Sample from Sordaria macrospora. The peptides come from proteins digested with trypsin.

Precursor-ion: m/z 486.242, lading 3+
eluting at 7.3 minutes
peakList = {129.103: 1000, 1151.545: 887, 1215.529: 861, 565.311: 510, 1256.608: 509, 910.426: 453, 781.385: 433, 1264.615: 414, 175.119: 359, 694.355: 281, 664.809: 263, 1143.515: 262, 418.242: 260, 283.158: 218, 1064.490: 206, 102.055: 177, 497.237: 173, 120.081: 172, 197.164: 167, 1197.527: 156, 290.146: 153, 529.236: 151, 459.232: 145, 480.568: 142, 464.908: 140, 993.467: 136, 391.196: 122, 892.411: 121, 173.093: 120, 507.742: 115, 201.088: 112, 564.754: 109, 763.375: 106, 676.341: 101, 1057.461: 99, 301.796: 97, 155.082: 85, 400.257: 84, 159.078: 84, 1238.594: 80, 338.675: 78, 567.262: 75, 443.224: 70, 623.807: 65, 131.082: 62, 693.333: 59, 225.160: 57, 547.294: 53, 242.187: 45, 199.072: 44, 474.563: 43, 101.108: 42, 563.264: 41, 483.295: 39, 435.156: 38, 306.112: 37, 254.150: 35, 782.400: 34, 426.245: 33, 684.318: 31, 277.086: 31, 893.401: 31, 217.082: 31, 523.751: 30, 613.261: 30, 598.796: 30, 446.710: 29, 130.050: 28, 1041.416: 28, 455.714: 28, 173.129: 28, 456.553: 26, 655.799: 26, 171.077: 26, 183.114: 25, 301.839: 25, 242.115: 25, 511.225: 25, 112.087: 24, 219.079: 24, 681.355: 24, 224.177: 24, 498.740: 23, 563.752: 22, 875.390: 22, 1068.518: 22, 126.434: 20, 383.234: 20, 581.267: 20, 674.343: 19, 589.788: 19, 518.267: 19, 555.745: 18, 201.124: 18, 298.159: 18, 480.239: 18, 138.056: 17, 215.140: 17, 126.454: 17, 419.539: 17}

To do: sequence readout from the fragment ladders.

The precursor has m/z 486.242 and charge 3+, which gives a neutral mass of 1455.704 Da.

y ladder from the C-terminus, baseline water + proton = 19.018:
y1 175.119: +156.101 = R
y2 290.146: +115.027 = D
y3 418.242: +128.096 = K
y4 565.311: +147.069 = F
y5 694.355: +129.044 = E
y6 781.385: +87.030 = S
y7 910.426: +129.041 = E
y8 1057.461: +147.035 = M(+15.99)
y10 1215.529: +158.068 = possibly A + S, or G + T (order not shown)
From: last y ion; to: whole peptide (MH+); difference: 241.18 = possibly K + L/I (order not shown)

b ladder (N-terminus first), start = proton (1.007):
b2 242.187: +241.180 = possibly K + L/I (order not shown)
b4 400.257: +158.070 = possibly A + S, or G + T (order not shown)
b5 547.294: +147.037 = M(+15.99)
b6 676.341: +129.047 = E
b7 763.375: +87.034 = S
b8 892.411: +129.036 = E

Putting the steps together: {241.180}{158.070}M(ox)ESEFKDR. This is not a full sequence.

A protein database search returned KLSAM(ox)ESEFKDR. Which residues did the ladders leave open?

KL accounts for the 241.180 gap (calc. 241.179).
SA accounts for the 158.070 gap (calc. 158.069).
Its calculated mass is 1455.703 Da, and the precursor gives 1455.704.

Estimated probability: 99%
Annotation:
y10+	1215.529
y4+	565.311
y7+	910.426
y6+	781.385
y11-CH4SO+	1264.615
y1+	175.119
y5+	694.355
y11++	664.809
y3+	418.242
y4++	283.158
imm. E	102.055
y8-CH4SO++	497.237
imm. F	120.081
y10-H2O+	1197.527
y2+	290.146
y8++	529.236
parent-NH3+++	480.568
parent-CH4SO+++	464.908
y8-CH4SO+	993.467
y6++	391.196
b8+	892.411
y9++	564.754
b7+	763.375
b6+	676.341
y8+	1057.461
b4+	400.257
internal SA	159.078
b6++	338.675
internal SA-CO	131.082
b2-NH3+	225.160
b5+	547.294
b2+	242.187
internal ES-H2O	199.072
a1+	101.108
b5-CH4SO+	483.295
internal SAM(ox)E	435.156
internal SAM(ox)	306.112
internal M(ox)E	277.086
y7-NH3+	893.401
internal ES	217.082
b8++	446.710
y7++	455.714
internal LS-CO	173.129
y11-H2O++	655.799
internal LS-H2O	183.114
imm. R-NH3	112.087
internal AM(ox)	219.079
b2-H2O+	224.177
b8-NH3+	875.390
b4-NH3+	383.234
y9-H2O++	555.745
internal LS	201.124
parent-H2O+++	480.239